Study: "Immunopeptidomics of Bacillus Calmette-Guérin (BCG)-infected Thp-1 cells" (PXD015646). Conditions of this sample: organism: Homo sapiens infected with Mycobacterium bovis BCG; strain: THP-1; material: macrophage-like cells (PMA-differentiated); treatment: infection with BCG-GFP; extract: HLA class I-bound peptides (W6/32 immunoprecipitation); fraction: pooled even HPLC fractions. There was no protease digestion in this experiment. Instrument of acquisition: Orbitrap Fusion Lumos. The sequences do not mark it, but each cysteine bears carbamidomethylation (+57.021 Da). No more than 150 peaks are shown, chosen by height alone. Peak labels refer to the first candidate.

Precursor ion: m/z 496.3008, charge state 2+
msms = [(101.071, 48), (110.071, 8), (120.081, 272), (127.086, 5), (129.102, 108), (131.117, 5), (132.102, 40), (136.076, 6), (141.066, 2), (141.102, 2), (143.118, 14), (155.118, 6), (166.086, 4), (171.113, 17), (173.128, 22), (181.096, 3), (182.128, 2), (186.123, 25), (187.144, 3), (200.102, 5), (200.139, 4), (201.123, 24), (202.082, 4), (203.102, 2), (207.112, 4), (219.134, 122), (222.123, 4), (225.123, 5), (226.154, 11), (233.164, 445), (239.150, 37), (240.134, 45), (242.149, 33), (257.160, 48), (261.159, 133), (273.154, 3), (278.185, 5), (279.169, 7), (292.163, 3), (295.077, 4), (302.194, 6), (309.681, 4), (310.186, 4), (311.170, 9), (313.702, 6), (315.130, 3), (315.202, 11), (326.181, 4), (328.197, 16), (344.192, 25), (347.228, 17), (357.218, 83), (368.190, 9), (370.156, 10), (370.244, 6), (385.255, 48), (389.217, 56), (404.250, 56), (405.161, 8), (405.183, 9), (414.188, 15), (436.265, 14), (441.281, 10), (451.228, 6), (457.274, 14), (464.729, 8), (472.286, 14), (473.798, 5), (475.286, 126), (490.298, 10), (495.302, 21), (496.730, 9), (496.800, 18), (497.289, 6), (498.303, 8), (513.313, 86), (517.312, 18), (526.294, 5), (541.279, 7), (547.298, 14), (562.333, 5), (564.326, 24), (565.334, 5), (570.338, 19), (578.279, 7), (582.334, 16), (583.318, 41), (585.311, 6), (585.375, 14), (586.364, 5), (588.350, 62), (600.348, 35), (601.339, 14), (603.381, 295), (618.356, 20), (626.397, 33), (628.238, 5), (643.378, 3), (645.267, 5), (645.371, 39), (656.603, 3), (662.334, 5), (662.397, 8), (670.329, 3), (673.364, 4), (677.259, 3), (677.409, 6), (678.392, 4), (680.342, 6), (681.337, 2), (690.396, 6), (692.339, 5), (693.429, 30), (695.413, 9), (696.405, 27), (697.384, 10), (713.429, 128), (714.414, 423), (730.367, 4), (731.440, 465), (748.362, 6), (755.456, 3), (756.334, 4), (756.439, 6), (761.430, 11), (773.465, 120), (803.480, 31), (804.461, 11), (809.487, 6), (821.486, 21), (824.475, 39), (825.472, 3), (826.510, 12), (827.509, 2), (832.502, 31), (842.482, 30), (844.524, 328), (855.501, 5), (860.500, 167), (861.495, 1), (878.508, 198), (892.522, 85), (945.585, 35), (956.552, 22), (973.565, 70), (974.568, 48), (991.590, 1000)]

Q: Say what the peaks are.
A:
132.102 y(1)
219.134 y(2)
347.228 y(3)
404.250 y(4)
475.286 y(5)
603.381 y(6)
302.194 y(6) 2+
731.440 y(7)
844.524 y(8)
261.159 b(2)
389.217 b(3)
517.312 b(4)
588.350 b(5)
645.371 b(6)
773.465 b(7)
860.500 b(8)
201.123 y(2)-H2O
457.274 y(5)-H2O
585.375 y(6)-H2O
713.429 y(7)-H2O
714.414 y(7)-NH3
357.218 y(7)-H2O 2+
826.510 y(8)-H2O
570.338 b(5)-H2O
755.456 b(7)-H2O
756.439 b(7)-NH3
842.482 b(8)-H2O
233.164 a(2)
832.502 a(8)
991.590 precursor
186.123 int. GK
200.139 int. KA
242.149 int. LQ
257.160 int. QK
273.154 int. GKS
328.197 int. QKA
344.192 int. AGKS
370.244 int. LQK
385.255 int. KAGK
441.281 int. LQKA
101.071 immonium Q
120.081 immonium F
827.509 y(8)-H2O iso1

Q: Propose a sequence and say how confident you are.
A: FLQKAGKSL
Reliability: confident

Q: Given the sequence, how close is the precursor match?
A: Theoretical m/z = 496.3004, thus error = +0.8 ppm.

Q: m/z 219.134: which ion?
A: The ion y(2) accounts for m/z 219.134: the last 2 residues (SL), charge 1+.

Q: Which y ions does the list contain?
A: y1, y2, y3, y4, y5, y6, y7 and y8.